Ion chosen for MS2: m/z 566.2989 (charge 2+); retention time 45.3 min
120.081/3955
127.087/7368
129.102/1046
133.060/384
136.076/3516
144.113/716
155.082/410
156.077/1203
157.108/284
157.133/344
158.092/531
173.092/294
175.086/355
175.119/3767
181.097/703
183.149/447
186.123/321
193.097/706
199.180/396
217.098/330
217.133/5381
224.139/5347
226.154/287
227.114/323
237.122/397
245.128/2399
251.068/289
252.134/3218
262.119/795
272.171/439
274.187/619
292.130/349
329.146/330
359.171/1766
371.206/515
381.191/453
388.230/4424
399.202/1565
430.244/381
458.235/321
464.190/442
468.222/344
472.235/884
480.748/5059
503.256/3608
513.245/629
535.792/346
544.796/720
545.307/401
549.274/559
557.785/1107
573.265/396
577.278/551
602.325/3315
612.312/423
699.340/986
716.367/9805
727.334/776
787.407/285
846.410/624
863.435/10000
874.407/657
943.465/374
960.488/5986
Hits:
#1 (carb)-KPFNVDNVR - 70%
#2 K(carb)PFNVDNVR - 20%
The peaks do not settle the modification site.
Protein: CCT-theta (PTSG_12673, F2UHS5)
Residues: 197-205
Taxon: Salpingoeca rosetta
Peak labels for the first candidate: 120.081 imm. F | 144.113 a1 | 157.108 y1-H2O | 158.092 y1-NH3 | 175.119 y1 | 217.133 int PF-CO | 245.128 int PF | 252.134 y4(2+) | 262.119 int FN | 274.187 y2 | 329.146 int NVD | 359.171 int PFN | 371.206 y3-NH3 | 388.230 y3 | 399.202 b3-NH3 | 472.235 y8-NH3(2+) | 480.748 y8(2+) | 503.256 y4 | 513.245 b4-NH3 | 557.785 parent-NH3(2+) | 573.265 int PFNVD | 602.325 y5 | 612.312 b5-NH3 | 699.340 y6-NH3 | 716.367 y6 | 727.334 b6-NH3 | 846.410 y7-NH3 | 863.435 y7 | 943.465 y8-NH3 | 960.488 y8

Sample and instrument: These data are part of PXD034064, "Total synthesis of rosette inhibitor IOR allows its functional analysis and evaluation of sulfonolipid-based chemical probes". Proteins were subjected to digestion with trypsin.